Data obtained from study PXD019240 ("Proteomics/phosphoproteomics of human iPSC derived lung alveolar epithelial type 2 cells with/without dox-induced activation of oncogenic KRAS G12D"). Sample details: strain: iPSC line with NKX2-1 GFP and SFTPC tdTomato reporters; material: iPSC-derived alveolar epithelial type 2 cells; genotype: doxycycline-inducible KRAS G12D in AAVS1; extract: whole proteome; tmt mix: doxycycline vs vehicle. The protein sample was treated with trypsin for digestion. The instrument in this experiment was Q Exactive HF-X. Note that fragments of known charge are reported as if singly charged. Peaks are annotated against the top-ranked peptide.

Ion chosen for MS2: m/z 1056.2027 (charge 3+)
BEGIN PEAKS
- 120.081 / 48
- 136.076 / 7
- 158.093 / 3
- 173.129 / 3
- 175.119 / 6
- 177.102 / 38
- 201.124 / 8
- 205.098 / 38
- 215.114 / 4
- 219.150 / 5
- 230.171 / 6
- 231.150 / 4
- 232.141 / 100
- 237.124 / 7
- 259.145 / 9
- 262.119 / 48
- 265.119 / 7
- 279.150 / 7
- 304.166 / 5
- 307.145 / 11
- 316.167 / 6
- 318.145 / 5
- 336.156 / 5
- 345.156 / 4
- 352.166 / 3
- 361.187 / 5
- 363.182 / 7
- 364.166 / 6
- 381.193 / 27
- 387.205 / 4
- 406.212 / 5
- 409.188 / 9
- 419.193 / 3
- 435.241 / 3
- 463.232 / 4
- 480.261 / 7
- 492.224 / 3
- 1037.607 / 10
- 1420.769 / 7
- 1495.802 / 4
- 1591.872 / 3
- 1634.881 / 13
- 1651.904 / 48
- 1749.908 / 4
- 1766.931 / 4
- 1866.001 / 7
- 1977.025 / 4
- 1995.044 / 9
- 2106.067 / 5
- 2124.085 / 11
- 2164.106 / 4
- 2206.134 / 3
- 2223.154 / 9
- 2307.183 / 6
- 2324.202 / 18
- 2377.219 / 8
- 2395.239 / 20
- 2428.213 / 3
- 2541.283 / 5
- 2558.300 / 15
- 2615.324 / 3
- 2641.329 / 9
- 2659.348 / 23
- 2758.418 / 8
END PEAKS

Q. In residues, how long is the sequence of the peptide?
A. 27 amino acid residues.

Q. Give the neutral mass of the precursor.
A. It comes to 3165.586 Da, via (m/z − 1.00728) × 3.

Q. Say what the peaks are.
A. 175.12 y1, 232.14 y2, 1037.61 y7, 1651.90 y13, 1766.93 y14, 1866.00 y15, 1995.04 y16, 2124.09 y17, 2223.15 y18, 2324.20 y19, 2395.24 y20, 2558.30 y21, 2659.35 y22, 2758.42 y23, 205.10 b2, 262.12 b3, 409.19 b4, 158.09 y1-NH3, 215.11 y2-NH3, 1634.88 y13-NH3, 1749.91 y14-NH3, 1977.03 y16-H2O, 2106.07 y17-H2O, 2206.13 y18-NH3, 2307.18 y19-NH3, 2377.22 y20-H2O, 2541.28 y21-NH3, 2641.33 y22-H2O, 177.10 a2, 381.19 a4, 173.13 int. VT-CO, 201.12 int. VT, 237.12 int. TY-CO, 265.12 int. TY, 304.17 int. GFV, 318.15 int. TYA-H2O, 336.16 int. TYA, 352.17 int. FGF, 120.08 imm(F), 136.08 imm(Y), 230.17 tag ion

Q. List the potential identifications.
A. GFGFVTYATVEEVDAAMNARPHK[TMT6plex]VDGR 99%